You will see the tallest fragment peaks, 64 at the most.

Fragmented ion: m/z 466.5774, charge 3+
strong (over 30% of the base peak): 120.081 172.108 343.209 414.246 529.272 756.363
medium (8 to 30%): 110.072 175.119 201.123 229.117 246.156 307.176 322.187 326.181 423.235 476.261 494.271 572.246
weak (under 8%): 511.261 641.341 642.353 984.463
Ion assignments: 110.072 -> H immonium | 120.081 -> F immonium | 172.108 -> y3 2+ | 175.119 -> y1 | 201.123 -> internal DL-CO | 229.117 -> internal DL | 246.156 -> y2 | 322.187 -> b3 | 326.181 -> y3-NH3 | 343.209 -> y3 | 414.246 -> y4 | 423.235 -> b4 | 476.261 -> b5-H2O | 494.271 -> b5 | 511.261 -> y5-H2O | 529.272 -> y5 | 641.341 -> b6 | 642.353 -> y6 | 756.363 -> b7
Hits:
* ALHTAFDLDAPAR: almost certain
PTMs: none
Molecular formula: C62H96N18O19
Calculated monoisotopic mass: 1396.7099 Da
Precursor mass error: +0.3 ppm
Matched intensity: 94%
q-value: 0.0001
Measured neutral mass: 1396.710 Da
Stretches of unproven order: A1-H3

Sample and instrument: The sample is from Pseudomonas putida KT2440. Cleavage enzyme: trypsin. Instrument | LTQ Orbitrap XL.